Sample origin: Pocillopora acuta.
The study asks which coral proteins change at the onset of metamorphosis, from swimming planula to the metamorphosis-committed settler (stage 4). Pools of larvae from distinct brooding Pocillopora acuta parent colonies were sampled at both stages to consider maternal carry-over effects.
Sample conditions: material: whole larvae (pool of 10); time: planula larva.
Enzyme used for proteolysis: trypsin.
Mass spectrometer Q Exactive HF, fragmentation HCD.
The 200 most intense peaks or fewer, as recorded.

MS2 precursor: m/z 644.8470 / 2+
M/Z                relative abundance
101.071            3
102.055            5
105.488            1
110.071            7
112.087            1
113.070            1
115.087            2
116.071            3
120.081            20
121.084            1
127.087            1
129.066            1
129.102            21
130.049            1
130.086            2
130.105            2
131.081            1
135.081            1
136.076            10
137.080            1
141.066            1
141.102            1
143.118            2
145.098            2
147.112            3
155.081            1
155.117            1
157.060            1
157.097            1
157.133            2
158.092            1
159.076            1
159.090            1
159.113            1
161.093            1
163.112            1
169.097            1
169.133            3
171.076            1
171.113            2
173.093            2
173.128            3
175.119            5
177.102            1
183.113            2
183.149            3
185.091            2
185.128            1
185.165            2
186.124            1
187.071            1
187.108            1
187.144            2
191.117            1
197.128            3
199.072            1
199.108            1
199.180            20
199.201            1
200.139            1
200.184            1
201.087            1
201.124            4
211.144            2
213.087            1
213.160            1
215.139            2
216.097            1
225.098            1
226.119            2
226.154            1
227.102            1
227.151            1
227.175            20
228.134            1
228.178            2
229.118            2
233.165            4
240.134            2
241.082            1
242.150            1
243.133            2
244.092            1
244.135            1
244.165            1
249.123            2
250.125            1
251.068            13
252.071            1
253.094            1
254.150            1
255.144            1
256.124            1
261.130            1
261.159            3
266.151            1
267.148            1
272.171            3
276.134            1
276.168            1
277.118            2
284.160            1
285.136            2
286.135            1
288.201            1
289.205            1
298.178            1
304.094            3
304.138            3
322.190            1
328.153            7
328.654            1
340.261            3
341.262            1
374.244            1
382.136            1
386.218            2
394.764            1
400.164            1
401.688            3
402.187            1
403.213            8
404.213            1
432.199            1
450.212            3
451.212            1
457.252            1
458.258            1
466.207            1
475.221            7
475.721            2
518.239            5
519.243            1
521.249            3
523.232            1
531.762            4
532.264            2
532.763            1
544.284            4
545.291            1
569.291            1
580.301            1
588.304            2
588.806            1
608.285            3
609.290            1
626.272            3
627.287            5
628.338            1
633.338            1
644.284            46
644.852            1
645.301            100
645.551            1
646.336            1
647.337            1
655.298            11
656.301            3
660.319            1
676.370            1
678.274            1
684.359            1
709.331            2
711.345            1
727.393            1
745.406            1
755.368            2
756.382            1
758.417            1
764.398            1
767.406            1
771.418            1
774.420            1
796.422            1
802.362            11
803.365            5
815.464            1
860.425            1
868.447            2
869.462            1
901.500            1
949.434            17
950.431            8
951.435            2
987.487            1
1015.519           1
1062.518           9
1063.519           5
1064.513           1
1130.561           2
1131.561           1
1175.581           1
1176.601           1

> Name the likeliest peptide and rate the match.
LLIFFHDMPR
Estimated probability: 0.99

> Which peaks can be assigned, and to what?
110.071,immonium H
112.087,immonium R-NH3
120.081,immonium F
121.084,immonium F M+1
158.092,y1-NH3
175.119,y1
199.180,a2
200.184,a2 M+1
225.098,internal-HD-CO
227.175,b2
228.178,b2 M+1
233.165,internal-IF-CO
253.094,internal-HD
255.144,y2-NH3
261.159,internal-IF
272.171,y2
285.136,internal-FH
328.153,y5(2+)
328.654,y5(2+) M+1
340.261,b3
341.262,b3 M+1
374.244,internal-LIF
400.164,internal-FHD
401.688,y6(2+)
402.187,y6(2+) M+1
403.213,y3
404.213,y3 M+1
432.199,internal-FFH
475.221,y7(2+)
475.721,y7(2+) M+1
518.239,y4
519.243,y4 M+1
531.762,y8(2+)
532.264,y8(2+) M+1
532.763,y8(2+) M+2
545.291,internal-IFFH
588.304,y9(2+)
588.806,y9(2+) M+1
644.852,prec(2+)
655.298,y5
656.301,y5 M+1
802.362,y6
803.365,y6 M+1
949.434,y7
950.431,y7 M+1
951.435,y7 M+2
1062.518,y8
1063.519,y8 M+1
1064.513,y8 M+2